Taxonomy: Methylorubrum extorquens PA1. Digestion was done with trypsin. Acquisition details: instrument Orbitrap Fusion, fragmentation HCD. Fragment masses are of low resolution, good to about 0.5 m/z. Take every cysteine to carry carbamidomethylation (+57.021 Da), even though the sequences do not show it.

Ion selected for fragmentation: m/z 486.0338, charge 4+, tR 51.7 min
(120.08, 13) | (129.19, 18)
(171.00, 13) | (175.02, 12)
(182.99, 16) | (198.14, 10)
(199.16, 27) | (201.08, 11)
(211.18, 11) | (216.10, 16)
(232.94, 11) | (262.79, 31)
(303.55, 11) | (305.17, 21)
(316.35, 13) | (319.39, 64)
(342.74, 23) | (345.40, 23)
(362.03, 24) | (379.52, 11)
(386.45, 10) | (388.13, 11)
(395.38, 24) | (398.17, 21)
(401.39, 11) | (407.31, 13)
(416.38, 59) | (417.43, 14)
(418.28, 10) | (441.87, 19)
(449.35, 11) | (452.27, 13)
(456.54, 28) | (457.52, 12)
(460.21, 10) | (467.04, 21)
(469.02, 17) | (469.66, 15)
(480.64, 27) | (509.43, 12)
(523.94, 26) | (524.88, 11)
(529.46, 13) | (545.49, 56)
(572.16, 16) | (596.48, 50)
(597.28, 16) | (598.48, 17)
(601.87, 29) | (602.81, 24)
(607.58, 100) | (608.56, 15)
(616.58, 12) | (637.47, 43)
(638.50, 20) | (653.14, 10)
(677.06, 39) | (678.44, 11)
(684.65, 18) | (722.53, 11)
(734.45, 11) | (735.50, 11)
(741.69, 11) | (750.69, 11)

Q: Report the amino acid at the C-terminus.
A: K, that is, lysine.

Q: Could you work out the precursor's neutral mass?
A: Applying (m/z − 1.00728) × 4 yields 1940.106 Da.

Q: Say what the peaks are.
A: a1 or y1-H2O = 129.19; b4++ = 262.79; b5++ = 319.39; b3 = 395.38; y10++ = 596.48; b5 = 637.47; b5 M+1 = 638.50; y11++ = 653.14; y6 = 684.65; b12++ = 734.45

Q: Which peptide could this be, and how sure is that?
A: RTHELIPLCHPLLITK [95%]

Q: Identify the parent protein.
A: Cyclic pyranopterin monophosphate synthase (moaC, A0A1P8QMQ8), residues 70 to 85.